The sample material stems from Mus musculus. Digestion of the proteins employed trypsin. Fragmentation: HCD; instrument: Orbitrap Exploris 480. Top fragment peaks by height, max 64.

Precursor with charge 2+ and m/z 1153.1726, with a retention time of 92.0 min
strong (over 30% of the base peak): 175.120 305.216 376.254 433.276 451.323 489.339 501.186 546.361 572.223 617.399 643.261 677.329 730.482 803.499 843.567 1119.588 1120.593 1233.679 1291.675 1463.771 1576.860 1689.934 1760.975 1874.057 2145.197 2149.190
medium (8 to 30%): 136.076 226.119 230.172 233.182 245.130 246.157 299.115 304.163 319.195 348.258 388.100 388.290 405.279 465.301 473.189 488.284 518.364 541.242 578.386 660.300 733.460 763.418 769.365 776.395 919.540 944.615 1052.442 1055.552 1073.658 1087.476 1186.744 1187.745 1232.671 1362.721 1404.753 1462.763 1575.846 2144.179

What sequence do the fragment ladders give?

The precursor is at m/z 1153.1726, its charge is 2+, and its neutral mass is 2304.331 Da.

y-ion series, C-terminus onward, starting at 19.018 (water plus a proton):
y1 175.120: +156.102 = R
y2 304.163: +129.043 = E
y ion 677.329: +373.166 = an open gap
y ion 776.395: +99.066 = V
y ion 1119.588: +343.193 = an open gap
y ion 1232.671: +113.083 = L/I
y ion 1462.763: +230.092 = a gap (could be E + T, or M + V, in either order)
y ion 1575.846: +113.083 = L/I
End of the y ladder to MH+: 729.49 = an open gap

For the b series, read from the N-terminus and start from a proton (1.007):
b1 433.276: +432.269 = Q with the terminal +304.21
b2 546.361: +113.085 = L/I
b3 617.399: +71.038 = A
b4 730.482: +113.083 = L/I
b5 843.567: +113.085 = L/I
b6 944.615: +101.048 = T
b7 1073.658: +129.043 = E
b8 1186.744: +113.086 = L/I

Result: [TMTpro]-QLALLTEL[343.193 Da]V[373.166 Da]ER, incomplete where a mass is shown. Each L may be isoleucine.

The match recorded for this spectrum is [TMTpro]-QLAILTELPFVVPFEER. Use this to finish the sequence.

The gap of 343.193 is PFV, calculated 343.190.
The gap of 373.166 is PFE, calculated 373.164.
The whole peptide comes to 2304.305 Da, against 2304.331 measured.

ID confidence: 99%
Assigned peaks:
| m/z | ion |
|---|---|
| 175.120 | y1 |
| 304.163 | y2 |
| 677.329 | y5 |
| 776.395 | y6 |
| 1119.588 | y9 |
| 1232.671 | y10 |
| 1462.763 | y12 |
| 1575.846 | y13 |
| 433.276 | b1 |
| 546.361 | b2 |
| 617.399 | b3 |
| 730.482 | b4 |
| 843.567 | b5 |
| 944.615 | b6 |
| 1073.658 | b7 |
| 1186.744 | b8 |
| 660.300 | y5-NH3 |
| 405.279 | a1 |
| 518.364 | a2 |
| 305.216 | whole tag |
| 1120.593 | y9 M+1 |
| 1187.745 | b8 M+1 |
| 1233.679 | y10 M+1 |